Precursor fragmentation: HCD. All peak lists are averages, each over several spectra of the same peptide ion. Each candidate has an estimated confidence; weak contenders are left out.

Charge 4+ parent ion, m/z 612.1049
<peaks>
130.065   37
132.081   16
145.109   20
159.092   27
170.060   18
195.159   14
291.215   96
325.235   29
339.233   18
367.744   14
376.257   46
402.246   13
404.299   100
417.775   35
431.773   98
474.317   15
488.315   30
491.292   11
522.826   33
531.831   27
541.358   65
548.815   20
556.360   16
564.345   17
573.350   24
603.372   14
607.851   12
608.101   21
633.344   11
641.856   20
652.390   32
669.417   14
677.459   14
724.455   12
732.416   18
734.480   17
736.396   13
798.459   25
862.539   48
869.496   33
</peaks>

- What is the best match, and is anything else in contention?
  (+144.10)-K(+144.10)FIGQISTWNLAEQHLK(+144.10)
Certainty: 99%

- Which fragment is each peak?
  404.299 → y2+
431.773 → b5++
291.215 → y1+
541.358 → y3+
862.539 → b5+
522.826 → b7-H2O++
869.496 → y6+
652.390 → y4-NH3+
488.315 → b6++
159.092 → Imm-W
531.831 → b7++
798.459 → y5+
573.350 → b8-H2O++
608.101 → prec-NH3++++ isotope
641.856 → y9++
145.109 → whole tag
548.815 → y8++
339.233 → b3++
732.416 → b10++
734.480 → b4+
669.417 → y4+
677.459 → b3+
367.744 → b4++
607.851 → prec-NH3++++
633.344 → y9-NH3++

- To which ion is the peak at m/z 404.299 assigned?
  m/z 404.299: y2+, the last 2 residues (LK), charge 1+.